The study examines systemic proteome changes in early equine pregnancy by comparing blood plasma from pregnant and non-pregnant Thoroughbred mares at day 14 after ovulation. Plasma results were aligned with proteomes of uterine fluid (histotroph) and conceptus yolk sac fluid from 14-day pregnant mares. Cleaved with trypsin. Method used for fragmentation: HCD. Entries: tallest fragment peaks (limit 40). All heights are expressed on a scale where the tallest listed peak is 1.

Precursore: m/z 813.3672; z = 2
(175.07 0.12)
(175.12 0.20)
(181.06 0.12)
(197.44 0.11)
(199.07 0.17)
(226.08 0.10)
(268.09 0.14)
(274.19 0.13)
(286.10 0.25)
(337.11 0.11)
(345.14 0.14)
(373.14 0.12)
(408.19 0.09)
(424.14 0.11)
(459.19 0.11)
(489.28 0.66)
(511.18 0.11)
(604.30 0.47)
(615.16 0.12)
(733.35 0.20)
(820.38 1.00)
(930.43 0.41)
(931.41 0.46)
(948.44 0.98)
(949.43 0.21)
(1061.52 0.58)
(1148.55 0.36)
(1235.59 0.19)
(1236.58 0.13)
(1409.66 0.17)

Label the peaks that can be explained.
ion	m/z
y1	175.12
y2	274.19
y4	489.28
y5	604.30
y6	733.35
y7	820.38
y8	948.44
y9	1061.52
y10	1148.55
y11	1235.59
y13	1409.66
y8-H2O	930.43
y8-NH3	931.41
b2-H2O	199.07
b3-H2O	286.10
b4-H2O	373.14
int SS	175.07
int QSE	345.14

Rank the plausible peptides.
ESSSSSLQSEDSQVR 99%

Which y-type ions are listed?
y1, y2, y4, y5, y6, y7, y8, y9, y10, y11 and y13.

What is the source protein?
Alpha-2-macroglobulin like 1 (A2ML1, F6YA47), residues 719 to 733.